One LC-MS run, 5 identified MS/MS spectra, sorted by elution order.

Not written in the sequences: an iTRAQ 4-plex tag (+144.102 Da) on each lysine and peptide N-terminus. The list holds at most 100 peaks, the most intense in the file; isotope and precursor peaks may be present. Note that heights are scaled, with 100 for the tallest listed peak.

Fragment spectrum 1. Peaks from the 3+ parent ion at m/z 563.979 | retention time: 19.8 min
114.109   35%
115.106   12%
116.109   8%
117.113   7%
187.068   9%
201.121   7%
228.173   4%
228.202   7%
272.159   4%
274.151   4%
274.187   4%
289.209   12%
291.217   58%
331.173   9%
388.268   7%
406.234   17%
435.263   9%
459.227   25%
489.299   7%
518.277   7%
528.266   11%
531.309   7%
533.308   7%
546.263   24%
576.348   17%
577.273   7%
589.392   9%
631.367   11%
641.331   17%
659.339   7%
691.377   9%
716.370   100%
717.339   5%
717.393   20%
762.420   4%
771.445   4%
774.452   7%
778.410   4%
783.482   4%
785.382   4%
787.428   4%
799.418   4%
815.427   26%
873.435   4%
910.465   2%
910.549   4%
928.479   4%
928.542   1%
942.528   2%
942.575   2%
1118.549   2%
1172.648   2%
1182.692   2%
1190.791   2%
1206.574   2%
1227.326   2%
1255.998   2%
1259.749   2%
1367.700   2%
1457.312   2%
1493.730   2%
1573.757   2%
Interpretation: EGQSIGVIADGLDK
Confidence: 0.99
Other candidates: n/a
Annotated peaks: [(291.217, "y1"), (406.234, "y2"), (576.348, "y4"), (691.377, "y5"), (762.420, "y6"), (274.151, "b1"), (331.173, "b2"), (459.227, "b3"), (546.263, "b4"), (659.339, "b5"), (716.370, "b6"), (815.427, "b7"), (928.542, "b8"), (274.187, "y1-NH3"), (528.266, "b4-H2O"), (641.331, "b5-H2O"), (187.068, "AD internal"), (201.121, "SI internal"), (114.109, "tag reporter"), (115.106, "tag reporter"), (116.109, "tag reporter"), (117.113, "tag reporter")]

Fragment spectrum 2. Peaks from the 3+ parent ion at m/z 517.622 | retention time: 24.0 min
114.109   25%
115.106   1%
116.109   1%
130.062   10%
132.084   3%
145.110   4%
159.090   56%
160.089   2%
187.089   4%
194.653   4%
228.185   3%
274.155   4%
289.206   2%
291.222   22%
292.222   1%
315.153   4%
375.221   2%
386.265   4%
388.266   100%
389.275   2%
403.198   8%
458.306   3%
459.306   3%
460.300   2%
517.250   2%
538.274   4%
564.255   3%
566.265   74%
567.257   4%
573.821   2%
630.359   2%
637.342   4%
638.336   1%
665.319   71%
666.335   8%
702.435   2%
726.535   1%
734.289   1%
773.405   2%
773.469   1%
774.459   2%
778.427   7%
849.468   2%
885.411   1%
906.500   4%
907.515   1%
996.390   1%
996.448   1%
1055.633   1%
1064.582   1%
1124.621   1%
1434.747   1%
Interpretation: EEYVIAGWAPK
Confidence: 0.99
Other candidates: n/a
Annotated peaks: [(291.222, "y1"), (388.266, "y2"), (459.306, "y3"), (702.435, "y5"), (773.469, "y6"), (274.155, "b1"), (403.198, "b2"), (566.265, "b3"), (665.319, "b4"), (778.427, "b5"), (849.468, "b6"), (906.500, "b7"), (630.359, "y10-H2O++"), (538.274, "a3"), (637.342, "a4"), (315.153, "AGW internal"), (159.090, "imm. W"), (145.110, "tag ion"), (114.109, "tag reporter"), (115.106, "tag reporter"), (116.109, "tag reporter"), (292.222, "y1 13C"), (389.275, "y2 13C"), (638.336, "a4 13C"), (907.515, "b7 13C")]

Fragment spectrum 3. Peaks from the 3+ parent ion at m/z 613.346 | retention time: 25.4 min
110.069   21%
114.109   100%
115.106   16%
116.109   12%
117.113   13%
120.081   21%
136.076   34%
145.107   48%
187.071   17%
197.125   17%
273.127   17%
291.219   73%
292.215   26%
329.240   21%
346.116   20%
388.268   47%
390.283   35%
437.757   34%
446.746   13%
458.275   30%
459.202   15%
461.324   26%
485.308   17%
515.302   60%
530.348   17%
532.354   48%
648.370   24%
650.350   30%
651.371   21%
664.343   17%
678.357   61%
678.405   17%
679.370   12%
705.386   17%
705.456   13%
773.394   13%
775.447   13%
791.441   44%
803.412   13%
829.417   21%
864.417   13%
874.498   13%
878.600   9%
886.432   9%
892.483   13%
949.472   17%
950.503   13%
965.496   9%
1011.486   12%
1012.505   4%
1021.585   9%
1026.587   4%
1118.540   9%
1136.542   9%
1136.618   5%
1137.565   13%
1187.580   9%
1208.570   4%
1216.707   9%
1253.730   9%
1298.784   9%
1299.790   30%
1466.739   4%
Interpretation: IAEGYLTEDAVAAVK
Confidence: 0.99
Other candidates: n/a
Annotated peaks: [(291.219, "y1"), (390.283, "y2"), (461.324, "y3"), (532.354, "y4"), (329.240, "b2"), (458.275, "b3"), (515.302, "b4"), (678.357, "b5"), (791.441, "b6"), (892.483, "b7"), (1136.542, "b9"), (874.498, "b7-H2O"), (1118.540, "b9-H2O"), (459.202, "LTED internal"), (136.076, "imm. Y"), (145.107, "tag ion"), (114.109, "tag reporter"), (115.106, "tag reporter"), (116.109, "tag reporter"), (117.113, "tag reporter"), (679.370, "b5 13C")]

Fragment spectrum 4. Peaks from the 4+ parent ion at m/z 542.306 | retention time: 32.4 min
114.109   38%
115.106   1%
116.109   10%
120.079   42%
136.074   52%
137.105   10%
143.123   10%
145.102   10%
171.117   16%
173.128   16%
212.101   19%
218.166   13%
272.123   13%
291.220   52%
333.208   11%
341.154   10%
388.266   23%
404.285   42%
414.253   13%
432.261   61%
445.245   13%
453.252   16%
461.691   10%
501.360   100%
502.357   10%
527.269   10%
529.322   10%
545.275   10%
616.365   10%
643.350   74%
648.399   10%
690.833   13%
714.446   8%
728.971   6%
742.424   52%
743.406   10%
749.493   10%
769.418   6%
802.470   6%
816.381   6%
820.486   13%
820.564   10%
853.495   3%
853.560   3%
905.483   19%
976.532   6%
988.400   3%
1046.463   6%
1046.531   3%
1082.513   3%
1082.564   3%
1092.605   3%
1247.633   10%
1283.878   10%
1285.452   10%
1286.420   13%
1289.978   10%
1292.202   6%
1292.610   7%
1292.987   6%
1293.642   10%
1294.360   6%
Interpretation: TSVPNVYAVGDVATFPLK
Confidence: 0.99
Other candidates: n/a
Annotated peaks: [(291.220, "y1"), (404.285, "y2"), (501.360, "y3"), (648.399, "y4"), (749.493, "y5"), (820.486, "y6"), (432.261, "b3"), (529.322, "b4"), (643.350, "b5"), (742.424, "b6"), (905.483, "b7"), (976.532, "b8"), (1247.633, "b11"), (802.470, "y6-H2O"), (414.253, "b3-H2O"), (218.166, "a1"), (171.117, "AV internal"), (212.101, "PN internal"), (272.123, "VGD internal"), (545.275, "PNVYA internal"), (120.079, "imm. F"), (136.074, "imm. Y"), (114.109, "tag reporter"), (115.106, "tag reporter"), (116.109, "tag reporter"), (502.357, "y3 13C")]

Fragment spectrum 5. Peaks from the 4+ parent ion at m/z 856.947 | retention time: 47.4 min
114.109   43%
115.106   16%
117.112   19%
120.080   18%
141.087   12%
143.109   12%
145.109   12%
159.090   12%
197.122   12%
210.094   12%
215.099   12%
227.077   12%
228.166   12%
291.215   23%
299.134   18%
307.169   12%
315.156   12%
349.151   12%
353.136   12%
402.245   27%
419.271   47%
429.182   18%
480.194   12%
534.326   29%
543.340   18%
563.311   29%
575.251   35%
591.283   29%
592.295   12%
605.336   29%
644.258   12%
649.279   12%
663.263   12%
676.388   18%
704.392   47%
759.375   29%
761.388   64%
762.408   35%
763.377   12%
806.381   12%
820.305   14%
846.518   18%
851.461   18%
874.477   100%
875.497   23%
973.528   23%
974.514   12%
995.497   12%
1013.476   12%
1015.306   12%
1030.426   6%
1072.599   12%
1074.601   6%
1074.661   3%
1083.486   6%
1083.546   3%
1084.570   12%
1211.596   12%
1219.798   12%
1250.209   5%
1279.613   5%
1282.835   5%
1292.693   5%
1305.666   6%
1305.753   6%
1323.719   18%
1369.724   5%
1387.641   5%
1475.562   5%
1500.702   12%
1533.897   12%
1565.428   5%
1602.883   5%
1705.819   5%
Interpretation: EGPYLGIVVPNSFEMNPLLQSGSFVADQK
Confidence: 0.90
Other candidates: n/a
Annotated peaks: [(291.215, "y1"), (419.271, "y2"), (605.336, "y4"), (851.461, "y6"), (995.497, "y8"), (1323.719, "y11"), (1533.897, "y13"), (591.283, "b4"), (704.392, "b5"), (761.388, "b6"), (874.477, "b7"), (973.528, "b8"), (1072.599, "b9"), (402.245, "y2-NH3"), (1305.666, "y11-H2O"), (299.134, "PNS internal"), (349.151, "NSF internal"), (575.251, "PNSFE internal"), (120.080, "imm. F"), (145.109, "tag ion"), (114.109, "tag reporter"), (115.106, "tag reporter"), (117.112, "tag reporter"), (592.295, "b4 13C")]

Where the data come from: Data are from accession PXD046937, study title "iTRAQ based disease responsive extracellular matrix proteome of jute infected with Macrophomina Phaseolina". Biological source: Corchorus olitorius. ECM proteins extracted with CaCl2 buffer from seedlings, acetone washed, trypsin digested, iTRAQ 4-plex labelled, pooled, SCX fractionated into 8 fractions, nanoLC-MS/MS on TripleTOF 6600 in IDA mode. Sample conditions: run type: fraction series; material: seedling extracellular matrix; extract: CaCl2-extracted cell wall proteins; itraq mix: uninfected control (114), Macrophomina phaseolina infected 24 h (115), 48 h (116), 96 h (117); fraction: SCX fraction 7. The protein sample was treated with trypsin for digestion. The instrument was TripleTOF 6600.